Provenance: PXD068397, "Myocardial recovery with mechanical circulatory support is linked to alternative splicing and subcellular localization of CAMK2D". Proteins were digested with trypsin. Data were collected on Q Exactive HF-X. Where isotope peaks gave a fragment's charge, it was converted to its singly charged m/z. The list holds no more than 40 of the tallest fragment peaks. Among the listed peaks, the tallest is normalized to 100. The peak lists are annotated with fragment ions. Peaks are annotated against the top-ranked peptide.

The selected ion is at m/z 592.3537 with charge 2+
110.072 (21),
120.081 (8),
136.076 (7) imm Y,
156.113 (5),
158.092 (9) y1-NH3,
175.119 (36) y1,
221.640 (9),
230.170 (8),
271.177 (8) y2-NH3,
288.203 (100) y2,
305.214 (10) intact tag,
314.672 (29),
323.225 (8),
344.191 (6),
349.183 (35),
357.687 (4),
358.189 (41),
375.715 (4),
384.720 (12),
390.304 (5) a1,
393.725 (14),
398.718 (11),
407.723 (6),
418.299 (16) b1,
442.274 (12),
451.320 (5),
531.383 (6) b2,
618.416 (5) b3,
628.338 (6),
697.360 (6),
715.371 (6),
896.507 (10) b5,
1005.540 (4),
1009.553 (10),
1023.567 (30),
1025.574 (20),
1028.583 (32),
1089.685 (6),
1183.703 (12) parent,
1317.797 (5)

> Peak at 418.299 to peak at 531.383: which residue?
For a gap of 113.084, the match is leucine or isoleucine (L/I), with residue mass 113.084.

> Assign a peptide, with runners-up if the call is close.
(tmtpro)-LISYDLR - 0.95

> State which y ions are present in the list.
y1 and y2.

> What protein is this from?
Hormone-sensitive lipase (LIPE, Q05469), residues 605 to 611.

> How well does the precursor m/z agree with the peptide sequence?
Calc. m/z 592.3539, error -0.4 ppm.

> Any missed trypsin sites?
No, none.